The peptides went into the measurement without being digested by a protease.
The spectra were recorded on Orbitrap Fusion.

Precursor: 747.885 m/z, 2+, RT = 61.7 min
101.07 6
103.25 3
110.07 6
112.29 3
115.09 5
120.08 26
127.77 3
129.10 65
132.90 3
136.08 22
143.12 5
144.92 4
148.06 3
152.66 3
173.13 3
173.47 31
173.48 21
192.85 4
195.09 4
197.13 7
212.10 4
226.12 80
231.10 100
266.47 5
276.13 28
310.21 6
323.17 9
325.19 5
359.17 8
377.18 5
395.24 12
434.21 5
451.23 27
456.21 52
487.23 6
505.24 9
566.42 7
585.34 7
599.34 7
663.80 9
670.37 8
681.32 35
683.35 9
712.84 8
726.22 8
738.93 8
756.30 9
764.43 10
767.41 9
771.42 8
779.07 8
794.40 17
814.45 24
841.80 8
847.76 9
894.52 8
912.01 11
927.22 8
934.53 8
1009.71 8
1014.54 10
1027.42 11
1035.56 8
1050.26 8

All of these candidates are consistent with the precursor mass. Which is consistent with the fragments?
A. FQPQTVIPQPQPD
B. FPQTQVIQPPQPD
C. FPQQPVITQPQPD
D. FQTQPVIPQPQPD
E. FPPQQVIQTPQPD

D, namely FQTQPVIPQPQPD.

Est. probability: 0.99
Ions assigned:
- 101.07: Imm-Q
- 120.08: Imm-F
- 231.10: y(2)
- 276.13: b(2)
- 310.21: PVI internal
- 323.17: PQP internal
- 325.19: QPV internal
- 359.17: b(3)-H2O
- 377.18: b(3)
- 451.23: PQPQ internal
- 456.21: y(4)
- 487.23: b(4)-H2O
- 505.24: b(4)
- 681.32: y(6)
- 683.35: b(6)-H2O
- 794.40: y(7)
- 814.45: b(7)